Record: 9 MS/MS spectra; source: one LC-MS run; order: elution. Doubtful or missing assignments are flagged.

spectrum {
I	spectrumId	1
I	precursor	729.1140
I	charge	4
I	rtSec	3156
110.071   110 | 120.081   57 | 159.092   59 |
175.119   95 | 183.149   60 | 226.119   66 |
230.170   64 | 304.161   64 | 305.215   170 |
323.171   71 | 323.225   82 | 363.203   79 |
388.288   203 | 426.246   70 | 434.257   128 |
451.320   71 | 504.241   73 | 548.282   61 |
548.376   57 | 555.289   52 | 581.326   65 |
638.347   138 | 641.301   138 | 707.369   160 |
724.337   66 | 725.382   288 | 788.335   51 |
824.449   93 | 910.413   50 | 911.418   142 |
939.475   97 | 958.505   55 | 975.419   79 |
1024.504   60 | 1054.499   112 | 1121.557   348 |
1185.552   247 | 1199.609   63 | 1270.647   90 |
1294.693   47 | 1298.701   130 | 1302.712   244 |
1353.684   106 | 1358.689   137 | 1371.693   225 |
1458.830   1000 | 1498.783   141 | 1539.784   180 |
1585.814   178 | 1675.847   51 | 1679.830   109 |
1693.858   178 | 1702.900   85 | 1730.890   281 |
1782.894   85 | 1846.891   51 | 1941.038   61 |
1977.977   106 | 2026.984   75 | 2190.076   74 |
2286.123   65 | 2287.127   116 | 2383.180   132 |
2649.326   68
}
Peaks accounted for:
175.12 y1+ +R
304.16 y2+ +E
504.24 y4+ +AE
641.30 y5+ +H
788.34 y6+ +M(ox)
1730.89 y11+
434.26 b1+ +(tmtpro)-E
581.33 b2+ +F
638.35 b3+ +G
725.38 b4+ +S
824.45 b5+ +V
939.48 b6+ +D
1054.50 b7+ +D
724.34 y6-CH4SO+
910.41 y7-CH4SO+
707.37 b4-H2O+
110.07 immonium H
120.08 immonium F
159.09 immonium W
305.22 cleaved tag
Proposed peptide: (tmtpro)-EFGSVDDENK(tmtpro)PIWM(ox)HAEER (99%)
Mass error: +0.3 ppm

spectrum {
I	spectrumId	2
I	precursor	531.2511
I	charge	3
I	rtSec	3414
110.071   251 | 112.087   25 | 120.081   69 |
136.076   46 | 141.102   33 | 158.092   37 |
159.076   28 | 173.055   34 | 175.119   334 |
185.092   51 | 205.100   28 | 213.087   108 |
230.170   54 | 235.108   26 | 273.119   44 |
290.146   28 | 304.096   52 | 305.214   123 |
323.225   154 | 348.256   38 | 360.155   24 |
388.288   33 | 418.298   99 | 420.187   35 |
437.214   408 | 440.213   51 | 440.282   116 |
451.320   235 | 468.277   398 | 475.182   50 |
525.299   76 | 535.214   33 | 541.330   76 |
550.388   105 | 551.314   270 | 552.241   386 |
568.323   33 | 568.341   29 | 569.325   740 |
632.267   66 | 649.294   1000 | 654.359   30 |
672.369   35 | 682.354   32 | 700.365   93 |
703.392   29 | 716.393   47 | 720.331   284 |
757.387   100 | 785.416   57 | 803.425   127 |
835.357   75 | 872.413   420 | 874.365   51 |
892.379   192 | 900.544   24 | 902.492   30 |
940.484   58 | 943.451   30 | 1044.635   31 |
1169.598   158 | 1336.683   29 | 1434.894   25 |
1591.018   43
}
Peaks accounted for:
175.12 y1+ +R
290.15 y2+ +D
437.21 y3+ +F
552.24 y4+ +D
649.29 y5+ +P
720.33 y6+ +A
835.36 y7+ +D
892.38 y8+ +G
468.28 b1+ +(tmtpro)-Y
569.33 b2+ +T
700.37 b3+ +M
757.39 b4+ +G
872.41 b5+ +D
943.45 b6+ +A
158.09 y1-NH3+
273.12 y2-NH3+
420.19 y3-NH3+
535.21 y4-NH3+
632.27 y5-NH3+
874.37 y8-H2O+
551.31 b2-H2O+
682.35 b3-H2O+
440.28 a1+
541.33 a2+
672.37 a3+
173.06 int(GD)
185.09 int(PD-CO)
213.09 int(PD)
304.10 int(MGD)
360.16 int(PDF)
475.18 int(PDFD)
112.09 immonium R-NH3
120.08 immonium F
136.08 immonium Y
305.21 cleaved tag
Proposed peptide: (tmtpro)-YTMGDAPDFDR (99%)
Mass error: +0.4 ppm

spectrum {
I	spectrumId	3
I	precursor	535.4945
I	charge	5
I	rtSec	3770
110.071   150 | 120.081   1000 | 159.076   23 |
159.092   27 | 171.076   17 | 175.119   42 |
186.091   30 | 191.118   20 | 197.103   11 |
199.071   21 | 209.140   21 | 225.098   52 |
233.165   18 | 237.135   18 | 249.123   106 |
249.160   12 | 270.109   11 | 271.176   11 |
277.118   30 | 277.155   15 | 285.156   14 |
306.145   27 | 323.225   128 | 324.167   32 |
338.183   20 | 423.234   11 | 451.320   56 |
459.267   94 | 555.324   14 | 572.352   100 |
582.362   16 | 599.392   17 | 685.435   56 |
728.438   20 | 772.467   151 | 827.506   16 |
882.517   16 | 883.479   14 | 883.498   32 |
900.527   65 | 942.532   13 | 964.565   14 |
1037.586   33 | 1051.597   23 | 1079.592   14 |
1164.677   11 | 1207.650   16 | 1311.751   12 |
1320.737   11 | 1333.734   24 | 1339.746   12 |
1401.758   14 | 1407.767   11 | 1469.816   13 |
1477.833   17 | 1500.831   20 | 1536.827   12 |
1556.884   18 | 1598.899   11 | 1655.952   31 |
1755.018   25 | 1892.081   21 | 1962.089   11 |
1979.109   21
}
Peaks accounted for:
175.12 y1+ +R
459.27 y4+ +GNI
572.35 y5+ +L
685.44 y6+ +L
772.47 y7+ +S
900.53 y8+ +Q
1037.59 y9+ +H
271.18 y2-NH3+
555.32 y5-NH3+
882.52 y8-H2O+
883.50 y8-NH3+
1333.73 y12-H2O+
159.08 int(SA)
197.10 int(SH-CO)
209.14 int(HV-CO)
225.10 int(SH)
237.14 int(HV)
285.16 int(LGN)
306.15 int(SAF)
324.17 int(SHV)
338.18 int(LSH)
423.23 int(SHVV)
110.07 immonium H
120.08 immonium F
Proposed peptide: (tmtpro)-FESAFLSHVVSQHQSLLGNIR (90%)
Mass error: +0.1 ppm

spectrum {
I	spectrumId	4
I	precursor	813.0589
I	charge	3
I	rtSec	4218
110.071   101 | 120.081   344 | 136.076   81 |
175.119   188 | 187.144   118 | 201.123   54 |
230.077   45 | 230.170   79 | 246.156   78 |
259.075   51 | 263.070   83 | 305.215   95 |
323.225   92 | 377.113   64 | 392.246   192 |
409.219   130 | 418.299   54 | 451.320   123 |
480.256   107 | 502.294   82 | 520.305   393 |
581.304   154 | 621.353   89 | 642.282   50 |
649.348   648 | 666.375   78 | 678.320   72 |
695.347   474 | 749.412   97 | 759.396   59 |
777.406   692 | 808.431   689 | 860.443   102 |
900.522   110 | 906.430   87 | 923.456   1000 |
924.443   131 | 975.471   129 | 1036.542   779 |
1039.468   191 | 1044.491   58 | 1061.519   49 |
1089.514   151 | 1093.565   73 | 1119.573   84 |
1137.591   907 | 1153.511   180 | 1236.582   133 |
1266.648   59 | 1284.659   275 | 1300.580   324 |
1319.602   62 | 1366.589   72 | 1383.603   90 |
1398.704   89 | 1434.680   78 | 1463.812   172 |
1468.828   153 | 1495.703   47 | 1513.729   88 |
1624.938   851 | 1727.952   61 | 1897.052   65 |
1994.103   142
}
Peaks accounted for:
175.12 y1+ +R
246.16 y2+ +A
409.22 y3+ +Y
480.26 y4+ +A
581.30 y5+ +T
695.35 y6+ +N
808.43 y7+ +I
923.46 y8+ +D
1036.54 y9+ +L
1137.59 y10+ +T
1284.66 y11+ +F
1398.70 y12+ +N
1513.73 y13+ +D
392.25 b1+ +(tmtpro)-S
520.31 b2+ +Q
649.35 b3+ +E
777.41 b4+ +Q
924.44 b5+ +M(ox)
1039.47 b6+ +D
1153.51 b7+ +N
1300.58 b8+ +F
678.32 y6-NH3+
1119.57 y10-H2O+
1266.65 y11-H2O+
502.29 b2-H2O+
759.40 b4-H2O+
860.44 b5-CH4SO+
906.43 b5-H2O+
975.47 b6-CH4SO+
1089.51 b7-CH4SO+
1236.58 b8-CH4SO+
621.35 a3+
749.41 a4+
230.08 int(DN)
263.07 int(M(ox)D)
377.11 int(M(ox)DN)
120.08 immonium F
136.08 immonium Y
305.22 cleaved tag
Proposed peptide: (tmtpro)-SQEQM(ox)DNFTLDINTAYAR (99%)
Mass error: -0.1 ppm

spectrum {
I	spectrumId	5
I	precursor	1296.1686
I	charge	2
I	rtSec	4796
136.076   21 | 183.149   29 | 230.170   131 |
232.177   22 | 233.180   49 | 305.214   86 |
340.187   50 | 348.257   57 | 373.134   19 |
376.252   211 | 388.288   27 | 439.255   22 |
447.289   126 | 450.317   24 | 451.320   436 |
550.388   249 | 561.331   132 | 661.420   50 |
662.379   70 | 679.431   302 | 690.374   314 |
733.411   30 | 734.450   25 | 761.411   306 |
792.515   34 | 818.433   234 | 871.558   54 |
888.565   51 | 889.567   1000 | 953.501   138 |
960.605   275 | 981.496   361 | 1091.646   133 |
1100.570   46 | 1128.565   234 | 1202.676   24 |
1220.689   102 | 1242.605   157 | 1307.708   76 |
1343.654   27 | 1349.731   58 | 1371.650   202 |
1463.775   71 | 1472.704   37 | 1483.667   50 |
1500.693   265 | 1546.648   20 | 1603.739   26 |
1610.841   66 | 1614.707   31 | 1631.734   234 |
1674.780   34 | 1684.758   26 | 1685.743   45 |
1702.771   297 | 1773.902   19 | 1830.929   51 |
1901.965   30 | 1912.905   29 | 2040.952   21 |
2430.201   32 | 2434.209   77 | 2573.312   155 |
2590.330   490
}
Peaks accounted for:
451.32 y1+ +K(tmtpro)
550.39 y2+ +V
679.43 y3+ +E
792.52 y4+ +I
889.57 y5+ +P
960.61 y6+ +A
1091.65 y7+ +M
1220.69 y8+ +E
1349.73 y9+ +E
1463.78 y10+ +N
1610.84 y11+ +F
1773.90 y12+ +Y
1830.93 y13+ +G
1901.97 y14+ +A
376.25 b1+ +(tmtpro)-A
447.29 b2+ +A
561.33 b3+ +N
690.37 b4+ +E
761.41 b5+ +A
818.43 b6+ +G
981.50 b7+ +Y
1128.57 b8+ +F
1242.61 b9+ +N
1371.65 b10+ +E
1500.69 b11+ +E
1631.73 b12+ +M
1702.77 b13+ +A
1912.91 b15+ +PI
661.42 y3-H2O+
871.56 y5-H2O+
1202.68 y8-H2O+
1483.67 b11-NH3+
1614.71 b12-NH3+
1684.76 b13-H2O+
1685.74 b13-NH3+
348.26 a1+
662.38 a4+
953.50 a7+
1100.57 a8+
1343.65 a10+
1472.70 a11+
1603.74 a12+
1674.78 a13+
340.19 int(PIE)
373.13 int(NEE)
439.26 int(PIEV)
136.08 immonium Y
305.21 cleaved tag
Proposed peptide: (tmtpro)-AANEAGYFNEEMAPIEVK(tmtpro) (99%)
Mass error: -0.3 ppm

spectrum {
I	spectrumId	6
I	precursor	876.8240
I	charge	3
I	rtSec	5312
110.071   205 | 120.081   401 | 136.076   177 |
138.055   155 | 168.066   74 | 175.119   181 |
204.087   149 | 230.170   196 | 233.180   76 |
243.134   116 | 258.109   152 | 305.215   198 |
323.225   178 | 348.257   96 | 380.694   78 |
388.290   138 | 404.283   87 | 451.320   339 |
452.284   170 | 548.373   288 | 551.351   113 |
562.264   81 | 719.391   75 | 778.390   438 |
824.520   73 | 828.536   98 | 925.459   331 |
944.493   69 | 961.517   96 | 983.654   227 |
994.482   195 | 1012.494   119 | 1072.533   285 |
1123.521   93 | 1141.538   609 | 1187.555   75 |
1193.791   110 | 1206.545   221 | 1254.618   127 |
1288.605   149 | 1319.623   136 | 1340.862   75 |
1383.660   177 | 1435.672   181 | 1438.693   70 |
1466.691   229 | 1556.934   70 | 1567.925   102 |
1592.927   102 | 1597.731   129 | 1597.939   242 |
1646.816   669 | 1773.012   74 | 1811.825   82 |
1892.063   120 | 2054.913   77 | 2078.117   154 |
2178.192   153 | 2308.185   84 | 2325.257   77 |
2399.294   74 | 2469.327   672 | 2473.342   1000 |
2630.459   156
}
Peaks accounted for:
175.12 y1+ +R
1072.53 y8+
1187.56 y9+ +D
1288.61 y10+ +T
1435.67 y11+ +F
2078.12 y14+ +K(tmtpro)PI
452.28 b1+ +(tmtpro)-F
551.35 b2+ +V
983.65 b3+ +K(tmtpro)
1193.79 b5+ +PI
1340.86 b6+ +F
1556.93 b8+ +TD
1773.01 b10+ +ES
2178.19 b13+ +YLE
120.08 immonium F
136.08 immonium Y
305.22 cleaved tag
Proposed peptide: (tmtpro)-FVK(tmtpro)PIFTDESYLELYR (99%)
Mass error: +0.2 ppm

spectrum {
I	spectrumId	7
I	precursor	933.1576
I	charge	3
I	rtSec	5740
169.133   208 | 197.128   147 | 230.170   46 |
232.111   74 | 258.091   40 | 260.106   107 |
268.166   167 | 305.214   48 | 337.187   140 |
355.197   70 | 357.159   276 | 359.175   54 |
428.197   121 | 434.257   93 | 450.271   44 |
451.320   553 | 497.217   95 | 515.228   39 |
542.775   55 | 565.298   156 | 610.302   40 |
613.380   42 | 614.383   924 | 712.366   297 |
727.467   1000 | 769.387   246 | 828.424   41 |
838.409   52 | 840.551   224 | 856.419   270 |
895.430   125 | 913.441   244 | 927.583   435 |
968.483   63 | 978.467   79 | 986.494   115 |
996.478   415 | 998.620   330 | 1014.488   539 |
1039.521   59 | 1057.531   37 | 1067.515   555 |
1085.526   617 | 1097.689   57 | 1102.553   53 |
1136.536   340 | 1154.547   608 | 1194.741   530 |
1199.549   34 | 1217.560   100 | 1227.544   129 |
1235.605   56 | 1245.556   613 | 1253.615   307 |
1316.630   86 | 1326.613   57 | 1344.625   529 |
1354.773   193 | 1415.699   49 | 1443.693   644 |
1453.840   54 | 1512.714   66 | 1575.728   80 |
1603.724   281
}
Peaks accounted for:
451.32 y1+ +K(tmtpro)
614.38 y2+ +Y
727.47 y3+ +L
840.55 y4+ +I
927.58 y5+ +S
998.62 y6+ +A
1097.69 y7+ +V
1194.74 y8+ +P
1354.77 y9+ +C(cam)
1453.84 y10+ +V
434.26 b1+ +(tmtpro)-E
565.30 b2+ +M
712.37 b3+ +F
769.39 b4+ +G
856.42 b5+ +S
913.44 b6+ +G
1014.49 b7+ +T
1085.53 b8+ +A
1245.56 b9+ +C(cam)
1344.63 b10+ +V
1443.69 b11+ +V
1603.72 b12+ +C(cam)
838.41 b5-H2O+
895.43 b6-H2O+
996.48 b7-H2O+
1067.52 b8-H2O+
1227.54 b9-H2O+
1326.61 b10-H2O+
828.42 a5+
986.49 a7+
1057.53 a8+
1217.56 a9+
1316.63 a10+
1415.70 a11+
1575.73 a12+
169.13 int(PV-CO)
197.13 int(PV)
232.11 int(C(cam)V-CO)
258.09 int(C(cam)P)
260.11 int(C(cam)V)
268.17 int(PVA)
355.20 int(PVAS)
357.16 int(VC(cam)P)
359.18 int(C(cam)VV)
428.20 int(C(cam)PVA)
305.21 cleaved tag
Proposed peptide: (tmtpro)-EMFGSGTAC(cam)VVC(cam)PVASILYK(tmtpro) (99%)
Mass error: +0.0 ppm

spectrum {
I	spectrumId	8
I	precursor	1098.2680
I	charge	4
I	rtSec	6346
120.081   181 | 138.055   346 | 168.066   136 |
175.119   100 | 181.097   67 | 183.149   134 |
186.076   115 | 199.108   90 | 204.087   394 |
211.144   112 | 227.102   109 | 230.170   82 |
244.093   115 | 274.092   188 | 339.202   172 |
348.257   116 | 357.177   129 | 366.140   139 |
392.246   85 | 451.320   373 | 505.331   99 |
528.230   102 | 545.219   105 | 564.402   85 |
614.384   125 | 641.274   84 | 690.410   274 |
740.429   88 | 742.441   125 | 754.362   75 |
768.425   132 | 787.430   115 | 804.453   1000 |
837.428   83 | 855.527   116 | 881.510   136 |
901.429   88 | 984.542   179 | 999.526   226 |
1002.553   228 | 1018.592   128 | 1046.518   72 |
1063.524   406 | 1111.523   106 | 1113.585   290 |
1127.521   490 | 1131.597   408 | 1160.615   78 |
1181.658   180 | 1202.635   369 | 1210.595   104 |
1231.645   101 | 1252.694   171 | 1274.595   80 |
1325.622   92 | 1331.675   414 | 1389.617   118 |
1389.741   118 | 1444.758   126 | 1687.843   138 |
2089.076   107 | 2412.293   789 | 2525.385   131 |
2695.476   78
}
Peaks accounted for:
175.12 y1+ +R
1111.52 y9+
392.25 b1+ +(tmtpro)-S
505.33 b2+ +L
690.41 b4+ +GQ
804.45 b5+ +N
1002.55 b7+ +PT
1131.60 b8+ +E
1202.64 b9+ +A
1331.68 b10+ +E
1444.76 b11+ +L
1687.84 b13+ +QD
787.43 b5-NH3+
984.54 b7-H2O+
1113.59 b8-H2O+
244.09 int(ADG)
357.18 int(LQD)
528.23 int(PTEAE)
120.08 immonium F
Proposed peptide: (tmtpro)-SLGQNPTEAELQDMINEVDADGNGTIDFPEFLTM(ox)MAR (45%); alternatively (tmtpro)-SLGQNPTEAELQDMINEVDADGNGTIDFPEFLTMM(ox)AR (45%)
The site of the modification is ambiguous.

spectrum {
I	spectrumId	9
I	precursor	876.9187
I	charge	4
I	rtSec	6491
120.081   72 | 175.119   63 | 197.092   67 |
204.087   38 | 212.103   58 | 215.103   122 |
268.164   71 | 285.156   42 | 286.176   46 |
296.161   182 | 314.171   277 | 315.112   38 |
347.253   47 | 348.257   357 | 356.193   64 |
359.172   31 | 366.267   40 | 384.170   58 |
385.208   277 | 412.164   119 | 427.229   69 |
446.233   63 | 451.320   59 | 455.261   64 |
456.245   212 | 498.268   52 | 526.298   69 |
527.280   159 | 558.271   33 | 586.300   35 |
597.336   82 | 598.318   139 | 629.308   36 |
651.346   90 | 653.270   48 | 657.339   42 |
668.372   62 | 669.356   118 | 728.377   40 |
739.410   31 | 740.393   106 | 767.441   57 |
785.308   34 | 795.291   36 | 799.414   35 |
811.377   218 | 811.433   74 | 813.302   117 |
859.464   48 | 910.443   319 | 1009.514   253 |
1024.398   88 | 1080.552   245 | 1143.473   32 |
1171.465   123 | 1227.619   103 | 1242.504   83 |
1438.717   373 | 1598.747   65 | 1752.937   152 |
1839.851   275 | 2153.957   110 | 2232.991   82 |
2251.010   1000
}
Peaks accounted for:
175.12 y1+ +R
651.35 y5+
811.38 y6+ +C(cam)
910.44 y7+ +V
1009.51 y8+ +V
1080.55 y9+ +A
1227.62 y10+ +F
1438.72 y12+ +PN
1598.75 y13+ +C(cam)
1839.85 y16+ +PGS
2153.96 y19+ +PGC(cam)
2251.01 y20+ +P
215.10 b2+ +(ac)-AT
314.17 b3+ +V
385.21 b4+ +A
456.25 b5+ +A
527.28 b6+ +A
598.32 b7+ +A
669.36 b8+ +A
740.39 b9+ +A
811.43 b10+ +A
2232.99 y20-H2O+
197.09 b2-H2O+
296.16 b3-H2O+
286.18 a3+
212.10 int(PN)
285.16 int(AAAA)
315.11 int(PGC(cam))
359.17 int(PNF)
412.16 int(PPGC(cam))
120.08 immonium F
Proposed peptide: (ac)-ATVAAAAAAAVAAMAPPGC(cam)PGSC(cam)PNFAVVC(cam)SFLER (99%)
Mass error: -0.0 ppm

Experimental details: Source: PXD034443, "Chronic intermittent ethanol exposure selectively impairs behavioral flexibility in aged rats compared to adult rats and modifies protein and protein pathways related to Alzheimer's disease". The sample is from Rattus norvegicus. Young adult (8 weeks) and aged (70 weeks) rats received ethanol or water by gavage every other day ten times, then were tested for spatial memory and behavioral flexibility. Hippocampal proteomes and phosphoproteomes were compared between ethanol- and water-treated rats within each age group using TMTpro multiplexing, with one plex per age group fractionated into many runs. Recorded for this sample: material: hippocampus; time: young adult (8 weeks old at start); tmt mix: ethanol gavage and water gavage rats; fraction: 16. The proteins underwent trypsin digestion. Spectra from Q Exactive HF.